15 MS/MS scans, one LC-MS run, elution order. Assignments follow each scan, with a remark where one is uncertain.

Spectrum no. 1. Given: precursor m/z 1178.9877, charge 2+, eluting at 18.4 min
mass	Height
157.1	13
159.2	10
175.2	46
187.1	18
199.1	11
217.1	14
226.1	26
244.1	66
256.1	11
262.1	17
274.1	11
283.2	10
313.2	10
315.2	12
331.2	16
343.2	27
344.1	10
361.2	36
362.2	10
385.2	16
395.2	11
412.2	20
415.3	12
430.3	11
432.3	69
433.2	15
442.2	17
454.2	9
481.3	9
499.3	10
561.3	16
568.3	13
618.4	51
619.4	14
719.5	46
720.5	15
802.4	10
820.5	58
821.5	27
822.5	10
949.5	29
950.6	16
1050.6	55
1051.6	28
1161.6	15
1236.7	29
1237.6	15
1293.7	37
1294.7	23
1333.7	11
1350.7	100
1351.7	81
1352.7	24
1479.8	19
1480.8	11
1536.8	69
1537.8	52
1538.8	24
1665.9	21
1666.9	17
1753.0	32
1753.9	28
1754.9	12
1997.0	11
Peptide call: SSSVGGESEGEGGGETETTGEAGER with an M+1 precursor
Assignment confidence: 0.99
Lower-ranked matches: none
Peak identities:
175.2: b2 or y1
244.1: b3-H2O
262.1: b3
343.2: b4-H2O or y3-H2O
361.2: b4 or y3
415.3: y4-NH3
432.3: y4
433.2: y4 13C
561.3: y5
618.4: y6
619.4: y6 13C
719.5: y7
720.5: y7 13C
802.4: b9-H2O
820.5: y8 or b9
949.5: y9
950.6: y9 13C
1050.6: y10
1051.6: y10 13C
1161.6: y11-H2O
1236.7: y12
1237.6: y12 13C
1293.7: y13
1294.7: y13 13C
1333.7: y14-NH3
1350.7: y14
1351.7: y14 13C
1479.8: y15
1480.8: y15 13C
1536.8: y16
1537.8: y16 13C
1665.9: y17
1666.9: y17 13C
1753.0: y18
1753.9: y18 13C

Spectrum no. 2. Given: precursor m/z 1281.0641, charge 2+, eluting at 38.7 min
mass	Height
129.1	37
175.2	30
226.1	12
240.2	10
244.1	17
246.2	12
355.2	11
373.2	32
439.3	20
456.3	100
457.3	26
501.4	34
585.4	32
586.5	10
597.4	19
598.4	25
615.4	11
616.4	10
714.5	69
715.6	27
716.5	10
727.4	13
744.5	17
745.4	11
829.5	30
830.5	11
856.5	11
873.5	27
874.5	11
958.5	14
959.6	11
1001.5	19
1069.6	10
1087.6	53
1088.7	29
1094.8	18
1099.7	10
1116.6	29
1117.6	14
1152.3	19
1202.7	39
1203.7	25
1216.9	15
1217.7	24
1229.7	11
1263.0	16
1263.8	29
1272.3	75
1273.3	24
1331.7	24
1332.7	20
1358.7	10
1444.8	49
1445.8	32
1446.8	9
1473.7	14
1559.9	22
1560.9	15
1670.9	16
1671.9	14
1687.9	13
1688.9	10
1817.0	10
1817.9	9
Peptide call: KEDKNEEQDLEDEEDEEPLAR with an M+1 precursor
Assignment confidence: 0.99
Lower-ranked matches: none
Peak identities:
175.2: y1
240.2: b2-H2O
246.2: y2
355.2: b3-H2O
373.2: b3
439.3: y4-NH3
456.3: y4
457.3: y4 13C
501.4: b4
585.4: y5
586.5: y5 13C
597.4: b5-H2O
598.4: b5-NH3
615.4: b5
714.5: y6
715.6: y6 13C
727.4: b6-NH3
744.5: b6
829.5: y7
830.5: y7 13C
856.5: b7-NH3
873.5: b7
874.5: b7 13C
958.5: y8
959.6: y8 13C
1001.5: b8
1069.6: y9-H2O
1087.6: y9
1094.8: y18++
1099.7: b9-NH3
1116.6: b9
1117.6: b9 13C
1152.3: y19++
1202.7: y10
1203.7: y10 13C
1216.9: y20++
1229.7: b10
1331.7: y11
1332.7: y11 13C
1358.7: b11
1444.8: y12
1445.8: y12 13C
1473.7: b12
1559.9: y13
1560.9: y13 13C
1670.9: y14-NH3
1671.9: y14-NH3 13C
1687.9: y14
1688.9: y14 13C
1817.0: y15
1817.9: y15 13C

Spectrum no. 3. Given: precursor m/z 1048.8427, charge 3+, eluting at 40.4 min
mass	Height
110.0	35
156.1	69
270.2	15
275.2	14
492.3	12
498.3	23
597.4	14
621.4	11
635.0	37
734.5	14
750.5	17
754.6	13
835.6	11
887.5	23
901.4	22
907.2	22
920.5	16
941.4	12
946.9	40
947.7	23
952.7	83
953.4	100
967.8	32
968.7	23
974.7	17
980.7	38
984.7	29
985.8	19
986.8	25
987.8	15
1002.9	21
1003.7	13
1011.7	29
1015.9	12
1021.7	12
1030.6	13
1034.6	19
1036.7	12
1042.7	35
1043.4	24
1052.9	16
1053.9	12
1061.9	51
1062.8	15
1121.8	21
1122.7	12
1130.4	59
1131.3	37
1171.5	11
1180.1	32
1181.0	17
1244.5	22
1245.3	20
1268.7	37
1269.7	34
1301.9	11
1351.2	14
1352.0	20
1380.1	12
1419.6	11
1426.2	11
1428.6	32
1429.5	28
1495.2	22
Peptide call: VSTPGTLEVHTSPALQQQ(deam)PHFHEEAAGHH with an M+1 precursor
Assignment confidence: 0.30
Lower-ranked matches: VSTPGTLEVHTSPALQ(deam)QQPHFHEEAAGHH with an M+1 precursor (confidence 0.30); VSTPGTLEVHTSPALQQ(deam)QPHFHEEAAGHH with an M+1 precursor (confidence 0.25)
Peak identities under the best match:
110.0: Imm-H
156.1: y1
270.2: b3-H2O
275.2: y2-H2O
492.3: y5
621.4: y6
635.0: y11++
750.5: y7
887.5: y8
967.8: y17++
986.8: y27+++ or b19++
1011.7: y18++
1015.9: y28+++
1021.7: b10
1034.6: y9
1042.7: prec-H2O+++
1061.9: y19++
1121.8: y20-H2O++
1130.4: y20++
1171.5: y10
1180.1: y21++
1244.5: y22++
1268.7: y11
1269.7: y11 13C
1352.0: y24++
1380.1: y25++
1426.2: b27++
1428.6: y26++
1495.2: b28++

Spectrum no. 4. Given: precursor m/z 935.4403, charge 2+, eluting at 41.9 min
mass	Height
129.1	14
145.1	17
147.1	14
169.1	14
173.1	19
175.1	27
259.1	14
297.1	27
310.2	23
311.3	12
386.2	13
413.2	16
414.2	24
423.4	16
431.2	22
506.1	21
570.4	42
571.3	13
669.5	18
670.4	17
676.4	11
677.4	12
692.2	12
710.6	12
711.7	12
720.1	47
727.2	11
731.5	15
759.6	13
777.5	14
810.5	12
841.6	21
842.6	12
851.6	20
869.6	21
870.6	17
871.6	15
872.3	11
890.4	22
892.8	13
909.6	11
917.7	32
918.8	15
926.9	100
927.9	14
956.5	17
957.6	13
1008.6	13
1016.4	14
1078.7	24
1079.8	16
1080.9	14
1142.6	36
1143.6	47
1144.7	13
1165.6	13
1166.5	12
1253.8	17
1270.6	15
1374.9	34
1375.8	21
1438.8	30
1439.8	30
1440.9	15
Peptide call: TAGNSPAQGEDTAVM(ox)LYK with an M+1 precursor
Assignment confidence: 0.99
Lower-ranked matches: none
Peak identities:
129.1: y1-H2O
145.1: a2
147.1: y1
173.1: b2
310.2: y2
413.2: b5-H2O
414.2: b5-NH3
423.4: y3
431.2: b5
570.4: y4
669.5: y5
720.1: y13++
841.6: y7
842.6: y7 13C
926.9: prec-NH3++
956.5: y8
957.6: y8 13C
1142.6: y10
1270.6: y11
1438.8: y13
1439.8: y13 13C

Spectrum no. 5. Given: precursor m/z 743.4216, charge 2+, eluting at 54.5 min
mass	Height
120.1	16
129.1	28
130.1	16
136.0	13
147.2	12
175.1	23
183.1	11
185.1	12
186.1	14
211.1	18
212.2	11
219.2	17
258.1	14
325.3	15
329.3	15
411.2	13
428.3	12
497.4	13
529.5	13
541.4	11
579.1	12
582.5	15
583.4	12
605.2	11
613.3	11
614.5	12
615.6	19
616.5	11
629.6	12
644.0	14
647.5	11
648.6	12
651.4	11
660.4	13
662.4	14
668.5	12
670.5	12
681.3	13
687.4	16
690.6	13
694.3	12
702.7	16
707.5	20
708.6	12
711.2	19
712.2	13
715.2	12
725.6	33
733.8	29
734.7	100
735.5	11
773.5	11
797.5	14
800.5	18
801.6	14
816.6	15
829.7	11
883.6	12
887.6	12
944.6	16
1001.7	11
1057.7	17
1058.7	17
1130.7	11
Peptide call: QEAVIQELKEVAK with an M+1 precursor
Assignment confidence: 0.99
Lower-ranked matches: none
Peak identities:
147.2: y1
258.1: b2
329.3: b3
411.2: b4-NH3
428.3: b4
529.5: y9++
541.4: b5
579.1: y10++
614.5: y11++
651.4: b6-H2O
687.4: y6
816.6: y7
883.6: a8
944.6: y8
1057.7: y9

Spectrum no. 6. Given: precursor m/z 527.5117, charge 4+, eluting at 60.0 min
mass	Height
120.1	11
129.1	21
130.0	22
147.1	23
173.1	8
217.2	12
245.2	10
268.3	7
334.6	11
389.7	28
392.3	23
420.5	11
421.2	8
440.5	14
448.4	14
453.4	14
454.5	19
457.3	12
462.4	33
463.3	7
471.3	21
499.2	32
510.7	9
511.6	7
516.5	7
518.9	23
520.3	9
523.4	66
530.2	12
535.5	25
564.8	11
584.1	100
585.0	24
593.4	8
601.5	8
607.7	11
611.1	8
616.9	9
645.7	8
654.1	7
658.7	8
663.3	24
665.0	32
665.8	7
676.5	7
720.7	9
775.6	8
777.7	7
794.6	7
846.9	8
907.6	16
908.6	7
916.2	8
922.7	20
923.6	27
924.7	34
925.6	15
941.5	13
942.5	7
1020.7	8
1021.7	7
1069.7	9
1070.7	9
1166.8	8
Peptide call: N(deam)GDKHDDGTPFFVRPYIK
Assignment confidence: 0.95
Lower-ranked matches: none
Peak identities:
120.1: Imm-F
147.1: y1
173.1: b2
392.3: b7++
471.3: b9++
523.4: prec-H2O++++
530.2: b14+++
535.5: y8++ or b5-H2O
564.8: y14+++
584.1: y9++
593.4: b11++
607.7: y15+++
616.9: b16+++
654.1: y11-H2O++
663.3: y11++
665.0: y17+++
676.5: y5
720.7: y12++
775.6: y6
794.6: b14++
846.9: y14++
922.7: y7
924.7: b16++
941.5: b9
942.5: b9 13C
1069.7: y8
1166.8: y9

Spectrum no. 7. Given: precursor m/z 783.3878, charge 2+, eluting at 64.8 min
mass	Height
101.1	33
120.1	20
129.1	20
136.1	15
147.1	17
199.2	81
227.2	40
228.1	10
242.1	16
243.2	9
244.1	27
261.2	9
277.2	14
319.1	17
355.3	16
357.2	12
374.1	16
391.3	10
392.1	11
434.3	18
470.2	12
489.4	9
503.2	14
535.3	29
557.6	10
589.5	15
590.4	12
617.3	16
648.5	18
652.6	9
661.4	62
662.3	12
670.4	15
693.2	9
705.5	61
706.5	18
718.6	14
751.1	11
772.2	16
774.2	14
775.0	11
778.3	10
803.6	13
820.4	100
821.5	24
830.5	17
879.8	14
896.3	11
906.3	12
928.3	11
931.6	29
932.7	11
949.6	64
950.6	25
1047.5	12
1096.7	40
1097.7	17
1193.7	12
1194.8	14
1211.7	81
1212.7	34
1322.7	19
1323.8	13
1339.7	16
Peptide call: LLQDFEN(deam)GLTDTAK
Assignment confidence: 0.95
Lower-ranked matches: none
Peak identities:
120.1: Imm-F
129.1: y1-H2O
147.1: y1
199.2: a2
227.2: b2
355.3: b3
434.3: y4
535.3: y5
589.5: a5
617.3: b5
648.5: y6
661.4: y12-H2O++
670.4: y12++
705.5: y7
706.5: y7 13C
820.4: y8
821.5: y8 13C
949.6: y9
950.6: y9 13C
1096.7: y10
1097.7: y10 13C
1211.7: y11
1212.7: y11 13C
1339.7: y12

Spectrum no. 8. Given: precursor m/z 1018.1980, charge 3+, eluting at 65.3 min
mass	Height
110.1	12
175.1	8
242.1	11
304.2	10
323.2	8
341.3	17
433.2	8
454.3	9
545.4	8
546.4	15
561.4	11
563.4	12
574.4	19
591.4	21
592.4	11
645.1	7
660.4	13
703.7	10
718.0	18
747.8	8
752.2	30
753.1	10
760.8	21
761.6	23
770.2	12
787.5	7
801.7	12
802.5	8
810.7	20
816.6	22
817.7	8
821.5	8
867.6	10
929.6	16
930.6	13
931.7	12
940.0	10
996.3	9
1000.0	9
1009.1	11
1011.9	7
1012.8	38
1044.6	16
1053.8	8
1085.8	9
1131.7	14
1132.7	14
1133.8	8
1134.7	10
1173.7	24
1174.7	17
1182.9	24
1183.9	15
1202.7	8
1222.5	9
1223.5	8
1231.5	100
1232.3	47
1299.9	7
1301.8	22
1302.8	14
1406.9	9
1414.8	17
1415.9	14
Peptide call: QLVLHPPPHESSESVLQEDLGVVKEER with an M+1 precursor
Assignment confidence: 0.98
Lower-ranked matches: none
Peak identities:
110.1: Imm-H
175.1: y1
242.1: b2
304.2: y2
323.2: b3-H2O
341.3: b3
433.2: y3
454.3: b4
561.4: y4
563.4: a5
574.4: b5-NH3
591.4: b5
660.4: y5
770.2: b14++
816.6: y7
817.7: y7 13C
929.6: y8
940.0: b17++
1011.9: prec-H2O+++
1044.6: y9
1085.8: y19++
1131.7: b10-NH3
1173.7: y10
1174.7: y10 13C
1182.9: y21++
1231.5: y22++
1299.9: y23++
1301.8: y11
1302.8: y11 13C
1414.8: y12
1415.9: y12 13C

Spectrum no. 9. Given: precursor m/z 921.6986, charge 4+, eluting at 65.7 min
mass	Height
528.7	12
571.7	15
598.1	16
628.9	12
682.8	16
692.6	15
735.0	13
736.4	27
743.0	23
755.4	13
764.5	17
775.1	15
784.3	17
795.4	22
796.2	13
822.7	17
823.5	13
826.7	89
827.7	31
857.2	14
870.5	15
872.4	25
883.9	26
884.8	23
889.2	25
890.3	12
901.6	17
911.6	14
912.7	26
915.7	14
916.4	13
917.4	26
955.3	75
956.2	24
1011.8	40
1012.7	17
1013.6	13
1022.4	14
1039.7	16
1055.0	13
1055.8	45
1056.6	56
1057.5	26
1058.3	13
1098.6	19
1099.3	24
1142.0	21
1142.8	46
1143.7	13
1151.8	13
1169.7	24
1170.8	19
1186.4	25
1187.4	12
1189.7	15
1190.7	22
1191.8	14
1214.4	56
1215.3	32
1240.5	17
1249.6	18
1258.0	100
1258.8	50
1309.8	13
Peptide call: QSSRPLDASGGISGSSSSLAADSRVPAETGVSSC(cam)VFR with an M+1 precursor
Assignment confidence: 0.90
Lower-ranked matches: none
Peak identities:
628.9: b13++
755.4: y6
784.3: b7
826.7: y15++
911.6: y8
955.3: y18++
1011.8: y19++
1055.0: y20++
1056.6: b11
1057.5: b11 13C
1098.6: y21++
1142.0: y22++
1169.7: b12
1170.8: b12 13C
1214.4: y24++
1258.0: y25++
1309.8: y12

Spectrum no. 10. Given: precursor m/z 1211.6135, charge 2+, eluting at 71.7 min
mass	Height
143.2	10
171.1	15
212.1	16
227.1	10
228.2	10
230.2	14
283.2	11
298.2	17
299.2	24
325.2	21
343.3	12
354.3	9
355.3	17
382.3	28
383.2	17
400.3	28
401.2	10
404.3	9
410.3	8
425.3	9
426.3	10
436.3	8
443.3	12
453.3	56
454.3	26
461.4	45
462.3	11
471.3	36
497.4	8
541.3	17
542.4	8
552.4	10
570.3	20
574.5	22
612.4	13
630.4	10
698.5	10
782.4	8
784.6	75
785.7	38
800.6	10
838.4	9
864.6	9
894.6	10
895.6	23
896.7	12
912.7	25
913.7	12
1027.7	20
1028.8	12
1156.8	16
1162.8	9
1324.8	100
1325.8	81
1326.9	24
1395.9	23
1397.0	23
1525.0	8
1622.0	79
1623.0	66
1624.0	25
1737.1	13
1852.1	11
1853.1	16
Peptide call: AVQTAVDDPEAPAEDQPLLGGSLK with an M+1 precursor
Assignment confidence: 0.99
Lower-ranked matches: none
Peak identities:
143.2: a2
171.1: b2
299.2: b3
382.3: b4-H2O
400.3: b4
401.2: b4 13C
404.3: y4
443.3: a5 or y5-H2O
453.3: b5-H2O
461.4: y5
462.3: y5 13C
471.3: b5
552.4: b6-H2O
570.3: b6
574.5: y6
698.5: y14++
782.4: b8-H2O
784.6: y8
785.7: y8 13C
800.6: b8
894.6: y9-H2O
895.6: y9-NH3
896.7: y9-NH3 13C
912.7: y9
913.7: y9 13C
1027.7: y10
1028.8: y10 13C
1156.8: y11
1324.8: y13
1325.8: y13 13C
1395.9: y14
1397.0: y14 13C
1525.0: y15
1622.0: y16
1623.0: y16 13C
1737.1: y17
1852.1: y18

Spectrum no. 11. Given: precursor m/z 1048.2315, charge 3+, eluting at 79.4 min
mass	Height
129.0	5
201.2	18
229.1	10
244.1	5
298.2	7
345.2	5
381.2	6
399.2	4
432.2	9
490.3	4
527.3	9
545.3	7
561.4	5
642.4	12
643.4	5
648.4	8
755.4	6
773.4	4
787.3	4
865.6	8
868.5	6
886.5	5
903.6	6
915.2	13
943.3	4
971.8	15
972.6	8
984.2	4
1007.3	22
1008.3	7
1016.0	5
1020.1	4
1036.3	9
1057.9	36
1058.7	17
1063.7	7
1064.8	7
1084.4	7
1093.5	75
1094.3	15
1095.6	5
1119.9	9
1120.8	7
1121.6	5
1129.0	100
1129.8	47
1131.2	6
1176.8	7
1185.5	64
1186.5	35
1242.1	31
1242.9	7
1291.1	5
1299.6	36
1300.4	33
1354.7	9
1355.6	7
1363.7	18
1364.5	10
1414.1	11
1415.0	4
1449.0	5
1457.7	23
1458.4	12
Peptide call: EVSTQDLLAATALVARPQVDTSNLSASQKK with an M+1 precursor
Assignment confidence: 0.55
Lower-ranked matches: EVSTQDLLAATALVARPQVDTSN(deam)LSASQKK (confidence 0.30); EVSTQDLLAATALVARPQ(deam)VDTSNLSASQKK (confidence 0.10)
Peak identities under the best match:
201.2: a2
229.1: b2
298.2: b3-H2O
381.2: y7++
399.2: b4-H2O
490.3: y4
527.3: b5-H2O
545.3: b5
561.4: y5
642.4: b6-H2O or y18-H2O+++
648.4: y6
755.4: b7-H2O
773.4: b7
865.6: y16++
868.5: b8-H2O
886.5: b8
915.2: y17++
971.8: y18++
1007.3: y19++
1057.9: y20++
1063.7: y10
1093.5: y21++
1119.9: y22-H2O++ or y22-NH3++
1129.0: y22++
1185.5: y23++
1242.1: y24++
1299.6: y25++
1354.7: y26-H2O++ or y26-NH3++
1363.7: y26++
1414.1: y27++
1457.7: y28++

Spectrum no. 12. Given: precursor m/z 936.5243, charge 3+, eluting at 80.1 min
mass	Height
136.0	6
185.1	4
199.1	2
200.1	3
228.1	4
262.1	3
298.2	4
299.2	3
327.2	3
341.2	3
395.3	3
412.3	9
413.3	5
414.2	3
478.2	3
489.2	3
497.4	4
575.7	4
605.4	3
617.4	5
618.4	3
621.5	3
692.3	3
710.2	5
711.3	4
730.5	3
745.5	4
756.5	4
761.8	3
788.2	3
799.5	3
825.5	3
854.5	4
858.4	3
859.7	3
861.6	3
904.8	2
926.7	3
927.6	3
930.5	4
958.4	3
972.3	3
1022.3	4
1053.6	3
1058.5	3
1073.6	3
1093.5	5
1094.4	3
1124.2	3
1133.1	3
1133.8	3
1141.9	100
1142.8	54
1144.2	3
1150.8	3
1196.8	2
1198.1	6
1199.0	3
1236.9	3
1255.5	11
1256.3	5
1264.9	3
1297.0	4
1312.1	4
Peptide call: LAINIPAAQQVIGVRPASLAASGTSASSR with an M+1 precursor
Assignment confidence: 0.85
Lower-ranked matches: none
Peak identities:
185.1: b2
262.1: y2
298.2: b3
395.3: b4-NH3
412.3: b4
489.2: y5-H2O
605.4: b6-NH3
1022.3: y21++
1141.9: y24++
1150.8: b24++
1255.5: y26++

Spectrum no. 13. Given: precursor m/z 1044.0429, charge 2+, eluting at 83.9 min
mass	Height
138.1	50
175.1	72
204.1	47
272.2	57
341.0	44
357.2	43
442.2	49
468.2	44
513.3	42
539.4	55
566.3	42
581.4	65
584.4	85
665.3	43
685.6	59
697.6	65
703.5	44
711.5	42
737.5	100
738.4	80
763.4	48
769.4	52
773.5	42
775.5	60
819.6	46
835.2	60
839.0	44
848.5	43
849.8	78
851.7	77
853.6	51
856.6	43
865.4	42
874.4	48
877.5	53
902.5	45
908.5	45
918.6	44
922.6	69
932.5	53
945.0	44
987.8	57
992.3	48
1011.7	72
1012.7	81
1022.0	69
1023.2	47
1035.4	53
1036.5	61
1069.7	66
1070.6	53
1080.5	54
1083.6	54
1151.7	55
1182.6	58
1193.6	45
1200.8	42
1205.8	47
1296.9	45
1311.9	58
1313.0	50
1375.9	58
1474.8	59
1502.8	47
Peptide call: VAAEQLYELFANPSLHQR with an M+1 precursor
Assignment confidence: 0.80
Lower-ranked matches: none
Peak identities:
175.1: y1
737.5: y6
775.5: b7
851.7: y7
922.6: y8
1069.7: y9
1070.6: y9 13C
1182.6: y10
1311.9: y11
1313.0: y11 13C
1474.8: y12

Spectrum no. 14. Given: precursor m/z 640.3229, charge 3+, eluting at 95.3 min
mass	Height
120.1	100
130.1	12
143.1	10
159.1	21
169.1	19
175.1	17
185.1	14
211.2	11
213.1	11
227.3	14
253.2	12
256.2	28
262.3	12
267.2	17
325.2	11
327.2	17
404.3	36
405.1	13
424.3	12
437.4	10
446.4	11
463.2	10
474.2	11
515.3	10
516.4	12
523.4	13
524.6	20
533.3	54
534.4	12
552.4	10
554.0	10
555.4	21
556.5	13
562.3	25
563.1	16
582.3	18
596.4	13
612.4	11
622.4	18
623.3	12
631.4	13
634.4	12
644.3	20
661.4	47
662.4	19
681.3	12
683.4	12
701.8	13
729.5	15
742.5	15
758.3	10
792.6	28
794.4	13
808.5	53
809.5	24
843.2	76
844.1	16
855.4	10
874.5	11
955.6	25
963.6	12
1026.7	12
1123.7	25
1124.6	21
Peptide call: AAIAFFSSPAFFQEAASR with an M+1 precursor
Assignment confidence: 0.99
Lower-ranked matches: none
Peak identities:
120.1: Imm-F
143.1: b2
175.1: y1
256.2: b3
262.3: y2
327.2: b4
404.3: y4
405.1: y4 13C
515.3: y5-H2O
533.3: y5
534.4: y5 13C
562.3: y10++
634.4: prec-H2O+++
644.3: y6-NH3
661.4: y6
662.4: y6 13C
758.3: b14++
808.5: y7
809.5: y7 13C
955.6: y8
963.6: b10
1026.7: y9
1123.7: y10
1124.6: y10 13C

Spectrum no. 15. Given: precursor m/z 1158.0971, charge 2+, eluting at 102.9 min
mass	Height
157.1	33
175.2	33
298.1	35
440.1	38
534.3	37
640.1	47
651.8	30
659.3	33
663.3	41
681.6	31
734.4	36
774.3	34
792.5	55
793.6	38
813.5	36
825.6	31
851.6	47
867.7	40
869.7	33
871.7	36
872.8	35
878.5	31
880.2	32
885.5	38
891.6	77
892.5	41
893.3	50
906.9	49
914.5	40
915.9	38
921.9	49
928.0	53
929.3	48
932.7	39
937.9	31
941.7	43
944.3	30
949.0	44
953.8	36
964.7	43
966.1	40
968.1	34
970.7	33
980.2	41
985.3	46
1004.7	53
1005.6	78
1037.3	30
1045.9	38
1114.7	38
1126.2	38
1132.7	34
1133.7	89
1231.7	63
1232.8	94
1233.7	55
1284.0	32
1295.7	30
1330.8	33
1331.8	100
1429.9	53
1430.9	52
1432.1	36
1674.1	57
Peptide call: ALLTQDGGEVVVQLVEETEER with an M+1 precursor
Assignment confidence: 0.99
Lower-ranked matches: none
Peak identities:
157.1: a2 or y1-H2O
175.2: y1
298.1: b3
534.3: y4
663.3: y5
792.5: y6
885.5: b9
891.6: y7
892.5: y7 13C
1004.7: y8
1132.7: y9
1231.7: y10
1330.8: y11
1429.9: y12
1430.9: y12 13C

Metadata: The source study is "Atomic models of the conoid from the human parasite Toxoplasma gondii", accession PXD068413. Organism: Toxoplasma gondii. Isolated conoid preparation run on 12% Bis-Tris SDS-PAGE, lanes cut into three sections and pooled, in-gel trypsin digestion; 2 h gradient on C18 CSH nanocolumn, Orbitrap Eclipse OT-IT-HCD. Proteins were subjected to digestion with trypsin. Analysis was carried out on Orbitrap Eclipse. Fragment tolerance: 0.5 m/z.